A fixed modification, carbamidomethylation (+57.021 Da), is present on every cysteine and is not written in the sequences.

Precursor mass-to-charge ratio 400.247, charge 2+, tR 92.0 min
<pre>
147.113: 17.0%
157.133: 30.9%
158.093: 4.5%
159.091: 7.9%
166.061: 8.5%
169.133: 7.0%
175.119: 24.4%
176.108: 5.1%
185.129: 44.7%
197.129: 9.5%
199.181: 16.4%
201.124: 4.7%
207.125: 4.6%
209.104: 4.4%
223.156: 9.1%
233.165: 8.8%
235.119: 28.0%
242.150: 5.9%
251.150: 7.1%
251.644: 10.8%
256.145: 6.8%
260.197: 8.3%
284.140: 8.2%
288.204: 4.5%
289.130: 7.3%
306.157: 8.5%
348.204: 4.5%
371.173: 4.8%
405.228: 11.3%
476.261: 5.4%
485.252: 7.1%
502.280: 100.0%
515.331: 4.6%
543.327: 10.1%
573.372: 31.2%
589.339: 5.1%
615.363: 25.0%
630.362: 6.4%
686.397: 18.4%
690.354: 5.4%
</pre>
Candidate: LALPVMR
P(correct): 99%
Mods: none | Molecular formula: C36H66N10O8S | Calculated monoisotopic mass: 798.4786 Da | Bonds covered: 6 of 6 | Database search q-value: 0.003 | Organism: Rattus norvegicus | Precursor neutral mass: 798.479 Da | Order not shown by the fragments: none
Ions assigned:
<pre>
147.113: 17.0% "?"
157.133: 30.9% "a2"
158.093: 4.5% "y1-17"
159.091: 7.9% "?"
166.061: 8.5% "?"
169.133: 7.0% "int PV-28"
175.119: 24.4% "y1"
176.108: 5.1% "?"
185.129: 44.7% "b2"
197.129: 9.5% "int PV"
199.181: 16.4% "?"
201.124: 4.7% "?"
207.125: 4.6% "?"
209.104: 4.4% "?"
223.156: 9.1% "?"
233.165: 8.8% "?"
235.119: 28.0% "?"
242.150: 5.9% "?"
251.150: 7.1% "?"
251.644: 10.8% "y4^2+"
256.145: 6.8% "?"
260.197: 8.3% "?"
284.140: 8.2% "?"
288.204: 4.5% "?"
289.130: 7.3% "y2-17"
306.157: 8.5% "y2"
348.204: 4.5% "?"
371.173: 4.8% "?"
405.228: 11.3% "y3"
476.261: 5.4% "?"
485.252: 7.1% "y4-17"
502.280: 100.0% "y4"
515.331: 4.6% "?"
543.327: 10.1% "?"
573.372: 31.2% "?"
589.339: 5.1% "?"
615.363: 25.0% "y5"
630.362: 6.4% "?"
686.397: 18.4% "y6"
690.354: 5.4% "?"
</pre>

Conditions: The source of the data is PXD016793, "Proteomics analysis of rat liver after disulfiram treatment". This one is from Rattus norvegicus. Experimental condition: strain: Sprague-Dawley; material: liver; treatment: disulfiram; dose: 100 mg/kg body weight; medium: standard diet; time: 12 weeks. Proteolysis: trypsin. Spectra from Q Exactive, fragmentation method HCD.